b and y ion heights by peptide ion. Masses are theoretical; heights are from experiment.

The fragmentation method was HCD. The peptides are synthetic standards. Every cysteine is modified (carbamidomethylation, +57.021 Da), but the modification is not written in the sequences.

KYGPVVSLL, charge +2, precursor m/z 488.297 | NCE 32
132.102 | 956 y1;
245.186 | 404 y2;
273.158 | 14 b5^2+;
292.166 | 68 b2;
322.692 | 26 b6^2+;
332.218 | 44 y3;
349.187 | 70 b3;
366.208 | 91 b7^2+;
431.286 | 19 y4;
446.240 | 111 b4;
545.308 | 777 b5;
644.377 | 623 b6;
731.409 | 999 b7;
844.493 | 464 b8

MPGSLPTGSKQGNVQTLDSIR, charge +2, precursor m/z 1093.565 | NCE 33
175.119 | 283 y1;
229.101 | 95 b2;
286.122 | 128 b3;
288.203 | 45 y2;
373.154 | 427 b4;
375.235 | 782 y3;
486.238 | 360 b5;
490.262 | 186 y4;
603.346 | 117 y5;
679.873 | 65 y12^2+;
684.339 | 58 b7;
704.394 | 185 y6;
751.900 | 60 y14^2+;
832.452 | 194 y7;
850.950 | 949 y16^2+;
907.492 | 166 y17^2+;
931.521 | 113 y8;
951.008 | 56 y18^2+;
956.487 | 78 b10;
979.519 | 117 y19^2+;
1028.045 | 360 y20^2+;
1045.564 | 81 y9;
1084.546 | 215 b11;
1102.585 | 497 y10;
1230.644 | 363 y11;
1358.739 | 166 y12;
1445.771 | 131 y13;
1502.792 | 210 y14;
1603.840 | 91 y15;
1700.893 | 999 y16

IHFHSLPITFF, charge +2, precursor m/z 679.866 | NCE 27
166.086 | 219 y1;
251.150 | 116 b2;
313.155 | 690 y2;
368.200 | 53 b6^2+;
398.219 | 68 b3;
414.202 | 165 y3;
416.727 | 249 b7^2+;
473.269 | 230 b8^2+;
523.793 | 470 b9^2+;
535.278 | 113 b4;
597.327 | 240 b10^2+;
622.310 | 151 b5;
623.324 | 43 y10^2+;
624.339 | 453 y5;
735.394 | 999 b6;
832.446 | 59 b7;
945.531 | 619 b8;
961.514 | 28 y8;
1046.578 | 303 b9;
1108.583 | 59 y9;
1193.647 | 131 b10

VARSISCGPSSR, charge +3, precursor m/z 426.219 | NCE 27
171.113 | 32 b2;
175.119 | 55 y1;
223.622 | 399 y4^2+;
252.132 | 118 y5^2+;
262.151 | 71 y2;
264.169 | 29 b5^2+;
307.685 | 80 b6^2+;
327.214 | 21 b3;
332.148 | 118 y6^2+;
349.183 | 278 y3;
375.664 | 21 y7^2+;
387.700 | 46 b7^2+;
414.246 | 69 b4;
416.211 | 23 b8^2+;
446.236 | 913 y4;
503.257 | 999 y5;
527.330 | 254 b5;
553.772 | 147 y10^2+;
589.291 | 379 y11^2+;
614.362 | 279 b6;
663.288 | 299 y6;
750.320 | 103 y7;
774.393 | 94 b7;
831.414 | 182 b8

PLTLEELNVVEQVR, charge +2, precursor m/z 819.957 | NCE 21
175.119 | 778 y1;
211.144 | 941 b2;
274.187 | 318 y2;
312.192 | 494 b3;
531.289 | 418 y4;
554.318 | 329 b5;
630.357 | 562 y5;
683.361 | 548 b6;
729.425 | 521 y6;
796.445 | 394 b7;
843.468 | 999 y7;
956.552 | 627 y8;
1009.556 | 541 b9;
1085.595 | 464 y9;
1214.638 | 404 y10;
1428.769 | 476 y12

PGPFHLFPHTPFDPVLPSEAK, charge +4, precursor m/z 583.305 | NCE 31
147.113 | 30 y1;
155.081 | 33 b2;
218.150 | 87 y2;
266.142 | 188 y5^2+;
322.684 | 54 y6^2+;
325.176 | 25 b6^2+;
344.180 | 12 b9^3+;
347.193 | 23 y3;
398.711 | 13 b7^2+;
399.203 | 29 b4;
420.745 | 80 y8^2+;
434.225 | 86 y4;
497.579 | 296 b13^3+;
515.767 | 31 b9^2+;
529.930 | 30 b14^3+;
531.277 | 999 y5;
536.262 | 47 b5;
566.290 | 93 b10^2+;
644.361 | 425 y6;
649.346 | 62 b6;
688.351 | 25 b12^2+;
743.430 | 43 y7;
745.864 | 842 b13^2+;
794.391 | 257 b14^2+;
796.414 | 109 b7;
840.483 | 75 y8;
843.925 | 322 b15^2+;
900.467 | 23 b16^2+;
955.509 | 18 y9;
1030.526 | 34 b9;
1131.573 | 57 b10

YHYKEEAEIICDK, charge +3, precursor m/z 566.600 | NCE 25
147.113 | 69 y1;
262.140 | 59 y2;
268.131 | 28 y4^2+;
301.130 | 593 b2;
324.673 | 57 y5^2+;
361.169 | 26 b5^2+;
389.194 | 10 y6^2+;
422.170 | 218 y3;
424.713 | 18 y7^2+;
425.690 | 96 b6^2+;
461.209 | 177 b7^2+;
464.193 | 68 b3;
489.234 | 3 y8^2+;
525.730 | 389 b8^2+;
535.254 | 485 y4;
553.755 | 5 y9^2+;
582.272 | 284 b9^2+;
592.288 | 18 b4;
617.803 | 100 y10^2+;
638.814 | 44 b10^2+;
648.339 | 338 y5;
699.334 | 999 y11^2+;
718.829 | 9 b11^2+;
721.330 | 22 b5;
767.864 | 127 y12^2+;
776.343 | 46 b12^2+;
777.381 | 194 y6;
848.418 | 89 y7;
850.373 | 34 b6;
921.410 | 37 b7;
977.461 | 24 y8;
1050.453 | 79 b8;
1106.503 | 59 y9;
1163.537 | 27 b9;
1234.598 | 4 y10;
1276.621 | 7 b10

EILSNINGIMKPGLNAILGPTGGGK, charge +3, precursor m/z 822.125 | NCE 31
147.113 | 30 y1;
204.134 | 36 y2;
243.134 | 514 b2;
261.156 | 71 y3;
318.177 | 145 y4;
356.218 | 123 b3;
419.225 | 34 y5;
443.250 | 45 b4;
516.278 | 270 y6;
549.319 | 20 y12^2+;
557.293 | 60 b5;
573.299 | 832 y7;
626.356 | 199 y14^2+;
670.377 | 54 b6;
686.383 | 691 y8;
690.404 | 246 y15^2+;
755.924 | 102 y16^2+;
799.467 | 210 y9;
812.466 | 46 y17^2+;
840.977 | 228 y18^2+;
870.504 | 102 y10;
889.995 | 51 b17^2+;
897.998 | 480 y19^2+;
946.537 | 31 b18^2+;
954.525 | 165 b9;
954.540 | 165 y20^2+;
984.547 | 148 y11;
1011.562 | 148 y21^2+;
1055.078 | 236 y22^2+;
1111.620 | 123 y23^2+;
1154.653 | 90 y13;
1251.706 | 999 y14;
1379.801 | 82 y15;
1510.841 | 104 y16